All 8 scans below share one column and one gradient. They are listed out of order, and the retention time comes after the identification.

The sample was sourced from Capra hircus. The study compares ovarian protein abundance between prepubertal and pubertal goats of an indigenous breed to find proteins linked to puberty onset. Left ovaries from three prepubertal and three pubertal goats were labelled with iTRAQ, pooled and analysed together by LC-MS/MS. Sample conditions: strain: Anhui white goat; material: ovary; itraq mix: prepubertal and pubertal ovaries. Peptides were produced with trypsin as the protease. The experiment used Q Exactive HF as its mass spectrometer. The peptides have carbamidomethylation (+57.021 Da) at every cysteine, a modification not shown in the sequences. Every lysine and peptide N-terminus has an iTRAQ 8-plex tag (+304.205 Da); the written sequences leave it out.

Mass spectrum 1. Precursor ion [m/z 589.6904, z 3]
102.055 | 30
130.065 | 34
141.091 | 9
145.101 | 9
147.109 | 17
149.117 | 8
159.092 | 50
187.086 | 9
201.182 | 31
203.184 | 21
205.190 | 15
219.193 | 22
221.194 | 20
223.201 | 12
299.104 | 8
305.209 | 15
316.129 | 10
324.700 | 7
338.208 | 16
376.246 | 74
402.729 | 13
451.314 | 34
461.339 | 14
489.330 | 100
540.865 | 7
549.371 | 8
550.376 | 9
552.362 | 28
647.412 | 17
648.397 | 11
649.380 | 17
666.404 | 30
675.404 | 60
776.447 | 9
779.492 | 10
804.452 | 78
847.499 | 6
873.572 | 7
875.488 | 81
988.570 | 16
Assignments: y1 +K at 451.314 | y2 +T at 552.362 | y3 +N at 666.404 | y4 +L at 779.492 | b1 +A at 376.246 | b2 +L at 489.330 | b3 +W at 675.404 | b4 +E at 804.452 | b5 +A at 875.488 | b6 +L at 988.570 | y3-H2O at 648.397 | y3-NH3 at 649.380 | y3-H2O²⁺ at 324.700 | a2 at 461.339 | a3 at 647.412 | internal WE at 316.129 | imm E at 102.055 | imm W at 159.092 | intact tag at 305.209
Assignment: ALWEALLNTK
Confidence: near certain, 99%
RT: 56.7 min

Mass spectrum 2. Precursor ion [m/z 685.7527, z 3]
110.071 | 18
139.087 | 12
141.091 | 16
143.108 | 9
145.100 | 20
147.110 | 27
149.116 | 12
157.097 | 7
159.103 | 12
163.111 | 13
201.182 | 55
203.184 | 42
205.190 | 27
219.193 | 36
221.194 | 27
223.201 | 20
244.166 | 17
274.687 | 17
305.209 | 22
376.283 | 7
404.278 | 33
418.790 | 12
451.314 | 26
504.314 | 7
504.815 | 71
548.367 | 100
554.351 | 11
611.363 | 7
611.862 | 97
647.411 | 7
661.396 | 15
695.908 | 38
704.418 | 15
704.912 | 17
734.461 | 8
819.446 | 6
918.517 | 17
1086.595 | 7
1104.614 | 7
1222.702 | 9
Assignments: y1 +K at 451.314 | y2 +P at 548.367 | y2²⁺ at 274.687 | y4 +SV at 734.461 | b1 +V at 404.278 | b2²⁺ +K at 418.790 | b4²⁺ +GD at 504.815 | b5²⁺ +V at 554.351 | b6²⁺ +D at 611.862 | b7²⁺ +V at 661.396 | b8²⁺ +S at 704.912 | b8-H2O²⁺ at 695.908 | a1 at 376.283 | internal KGDV at 704.418 | intact tag at 305.209
Assignment: VKGDVDVSVPK
Confidence: near certain, 99%
RT: 34.3 min

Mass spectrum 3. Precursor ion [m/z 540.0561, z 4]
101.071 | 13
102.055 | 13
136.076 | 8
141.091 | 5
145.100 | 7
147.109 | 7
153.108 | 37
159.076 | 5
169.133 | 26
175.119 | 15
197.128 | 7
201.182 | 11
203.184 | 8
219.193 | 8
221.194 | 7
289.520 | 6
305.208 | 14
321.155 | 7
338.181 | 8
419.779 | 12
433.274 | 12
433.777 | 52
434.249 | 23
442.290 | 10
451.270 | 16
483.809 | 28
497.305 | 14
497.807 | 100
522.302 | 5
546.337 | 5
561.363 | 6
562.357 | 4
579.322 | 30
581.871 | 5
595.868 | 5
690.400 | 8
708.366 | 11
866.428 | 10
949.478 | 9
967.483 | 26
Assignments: y1 +R at 175.119 | y2 +Y at 338.181 | y3 +L at 451.270 | y4 +A at 522.302 | y5 +G at 579.322 | y6 +E at 708.366 | y8 +GT at 866.428 | y9 +T at 967.483 | b1 +E at 434.249 | b2²⁺ +K at 433.777 | b3²⁺ +Q at 497.807 | b4²⁺ +P at 546.337 | b5²⁺ +V at 595.868 | y2-NH3 at 321.155 | y9-H2O at 949.478 | internal TG at 159.076 | internal PV-CO at 169.133 | internal PV at 197.128 | internal KQ at 561.363 | imm Q at 101.071 | imm E at 102.055 | imm Y at 136.076
Assignment: EKQPVTGTEGALYR
Confidence: near certain, 99%
RT: 29.8 min

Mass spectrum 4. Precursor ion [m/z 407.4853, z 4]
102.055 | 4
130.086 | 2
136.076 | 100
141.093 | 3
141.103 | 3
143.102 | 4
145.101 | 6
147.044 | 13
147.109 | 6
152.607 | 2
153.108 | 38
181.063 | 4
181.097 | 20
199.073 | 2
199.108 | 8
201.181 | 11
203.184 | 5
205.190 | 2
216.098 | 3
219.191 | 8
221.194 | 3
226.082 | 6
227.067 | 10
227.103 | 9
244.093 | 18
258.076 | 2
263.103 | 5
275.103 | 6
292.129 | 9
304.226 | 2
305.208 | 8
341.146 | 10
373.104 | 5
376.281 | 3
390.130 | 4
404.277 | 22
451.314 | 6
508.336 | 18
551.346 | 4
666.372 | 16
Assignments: y1 +K at 451.314 | y2 +G at 508.336 | b1 +V at 404.277 | b2 +F at 551.346 | b3 +D at 666.372 | a1 at 376.281 | imm E at 102.055 | intact tag at 305.208
Assignment: VFDPENLGK
Confidence: near certain, 99%
RT: 43.0 min

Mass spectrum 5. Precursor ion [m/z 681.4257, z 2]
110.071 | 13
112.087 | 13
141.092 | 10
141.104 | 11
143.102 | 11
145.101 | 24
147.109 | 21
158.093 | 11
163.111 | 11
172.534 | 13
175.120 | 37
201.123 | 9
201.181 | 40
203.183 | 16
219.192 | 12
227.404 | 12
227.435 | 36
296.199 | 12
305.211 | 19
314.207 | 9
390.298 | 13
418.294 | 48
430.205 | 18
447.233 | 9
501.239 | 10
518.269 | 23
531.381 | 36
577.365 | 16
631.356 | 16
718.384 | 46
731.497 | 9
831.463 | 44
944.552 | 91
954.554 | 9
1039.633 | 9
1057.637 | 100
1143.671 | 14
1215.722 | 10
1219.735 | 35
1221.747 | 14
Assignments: y1 +R at 175.120 | y4 +TGN at 447.233 | y5 +A at 518.269 | y6 +L at 631.356 | y7 +S at 718.384 | y8 +I at 831.463 | y9 +L at 944.552 | b1 +I at 418.294 | b2 +L at 531.381 | b4 +IS at 731.497 | y1-NH3 at 158.093 | y4-NH3 at 430.205 | y5-NH3 at 501.239 | a1 at 390.298 | internal IS at 201.123 | internal LIS-H2O at 296.199 | internal LIS at 314.207 | imm R-NH3 at 112.087 | intact tag at 305.211
Assignment: ILISLATGNR
Confidence: near certain, 99%
RT: 52.1 min

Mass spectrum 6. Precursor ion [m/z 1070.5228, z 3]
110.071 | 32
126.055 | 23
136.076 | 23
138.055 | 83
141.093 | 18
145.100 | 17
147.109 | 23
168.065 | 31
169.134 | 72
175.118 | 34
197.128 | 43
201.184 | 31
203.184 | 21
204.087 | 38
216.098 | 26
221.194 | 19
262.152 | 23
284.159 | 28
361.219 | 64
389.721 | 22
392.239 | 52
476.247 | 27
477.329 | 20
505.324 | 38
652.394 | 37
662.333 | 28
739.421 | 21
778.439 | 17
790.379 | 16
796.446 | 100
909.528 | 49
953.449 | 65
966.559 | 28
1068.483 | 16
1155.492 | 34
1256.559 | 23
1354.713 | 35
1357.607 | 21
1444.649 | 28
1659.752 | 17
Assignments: y1 +R at 175.118 | y2 +S at 262.152 | y3 +V at 361.219 | y4 +D at 476.247 | y5 +W at 662.333 | y6 +Q at 790.379 | y7 +Y at 953.449 | y8 +D at 1068.483 | y9 +S at 1155.492 | y10 +T at 1256.559 | y11 +T at 1357.607 | y12 +S at 1444.649 | y14 +SQ at 1659.752 | b1 +S at 392.239 | b2 +I at 505.324 | b3 +F at 652.394 | b4 +S at 739.421 | b5 +G at 796.446 | b6 +I at 909.528 | b7 +G at 966.559 | b11 at 1354.713 | b5-H2O at 778.439 | a2 at 477.329 | internal PV-CO at 169.134 | internal PV at 197.128 | internal SQ at 216.098 | internal PVS at 284.159 | imm Y at 136.076
Assignment: SIFSGIGSTAEPVSQSTTSDYQWDVSR
Confidence: near certain, 99%
RT: 51.5 min

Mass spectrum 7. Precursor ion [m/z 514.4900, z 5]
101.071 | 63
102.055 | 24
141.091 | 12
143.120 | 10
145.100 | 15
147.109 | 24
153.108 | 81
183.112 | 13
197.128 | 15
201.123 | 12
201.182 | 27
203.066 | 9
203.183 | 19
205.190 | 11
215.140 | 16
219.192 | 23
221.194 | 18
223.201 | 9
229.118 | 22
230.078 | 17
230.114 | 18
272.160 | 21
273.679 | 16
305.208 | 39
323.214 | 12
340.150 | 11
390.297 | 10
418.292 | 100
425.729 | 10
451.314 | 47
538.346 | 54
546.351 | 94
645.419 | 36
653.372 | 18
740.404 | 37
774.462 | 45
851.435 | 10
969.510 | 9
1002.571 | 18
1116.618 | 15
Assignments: y1 +K at 451.314 | y2 +S at 538.346 | y3 +D at 653.372 | y4 +S at 740.404 | y6 +TQ at 969.510 | b1 +L at 418.292 | b2 +Q at 546.351 | b3 +V at 645.419 | b4 +E at 774.462 | b6 +LD at 1002.571 | b7 +N at 1116.618 | y5-NH3 at 851.435 | y5-H2O²⁺ at 425.729 | a1 at 390.297 | internal VT-H2O at 183.112 | internal VT at 201.123 | internal SD at 203.066 | internal VE at 229.118 | internal DN at 230.078 | internal TQ at 230.114 | internal TGL at 272.160 | imm Q at 101.071 | imm E at 102.055 | intact tag at 305.208
Assignment: LQVELDNVTGLLTQSDSK
Confidence: near certain, 99%
RT: 57.7 min

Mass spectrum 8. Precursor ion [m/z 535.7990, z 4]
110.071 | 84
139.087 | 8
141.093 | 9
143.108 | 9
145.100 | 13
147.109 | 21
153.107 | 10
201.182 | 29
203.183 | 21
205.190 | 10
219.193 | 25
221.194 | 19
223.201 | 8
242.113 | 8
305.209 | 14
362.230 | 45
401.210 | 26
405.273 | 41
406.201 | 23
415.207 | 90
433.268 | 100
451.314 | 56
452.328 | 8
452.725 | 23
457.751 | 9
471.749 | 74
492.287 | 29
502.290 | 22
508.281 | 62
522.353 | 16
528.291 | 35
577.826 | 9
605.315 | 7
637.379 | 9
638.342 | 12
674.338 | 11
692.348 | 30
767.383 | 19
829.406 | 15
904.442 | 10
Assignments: y1 +K at 451.314 | y2 +A at 522.353 | y3 +D at 637.379 | b3 +NDA at 605.315 | b4 +S at 692.348 | b5 +H at 829.406 | b5²⁺ at 415.207 | b6²⁺ +L at 471.749 | b7²⁺ +L at 528.291 | b8²⁺ +V at 577.826 | b4-H2O at 674.338 | b5-H2O²⁺ at 406.201 | imm H at 110.071 | intact tag at 305.209
Assignment: NDASHLLVFTTDAK
Confidence: near certain, 99%
RT: 42.9 min